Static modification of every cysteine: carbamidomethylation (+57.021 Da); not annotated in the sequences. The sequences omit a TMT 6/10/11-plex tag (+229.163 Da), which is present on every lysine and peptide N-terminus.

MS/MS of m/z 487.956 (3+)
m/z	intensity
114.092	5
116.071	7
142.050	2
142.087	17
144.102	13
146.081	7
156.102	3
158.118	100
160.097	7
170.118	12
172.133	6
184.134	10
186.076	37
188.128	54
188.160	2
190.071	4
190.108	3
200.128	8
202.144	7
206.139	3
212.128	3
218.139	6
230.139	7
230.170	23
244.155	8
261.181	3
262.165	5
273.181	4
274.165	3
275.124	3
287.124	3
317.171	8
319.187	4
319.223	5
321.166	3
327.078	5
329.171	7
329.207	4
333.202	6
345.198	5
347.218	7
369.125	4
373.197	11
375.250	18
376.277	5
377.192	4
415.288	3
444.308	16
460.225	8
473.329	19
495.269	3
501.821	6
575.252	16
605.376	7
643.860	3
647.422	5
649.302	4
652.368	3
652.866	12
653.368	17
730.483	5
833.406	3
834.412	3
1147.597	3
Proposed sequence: DDDGKPK (confidence 90%)
Elemental formula: C55[13C]12H111N12[15N]3O20
Bond coverage: 5 of 6
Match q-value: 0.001
Peak assignments: 376.277 y1, 473.329 y2, 444.308 y4^2+, 501.821 y5^2+, 345.198 b1, 460.225 b2, 575.252 b3, 495.269 b5^2+, 230.170 whole tag

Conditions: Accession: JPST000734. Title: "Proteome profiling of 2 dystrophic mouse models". The sample under study is from Mus musculus. Peptides were produced with trypsin as the protease. Setup: Q Exactive, HCD.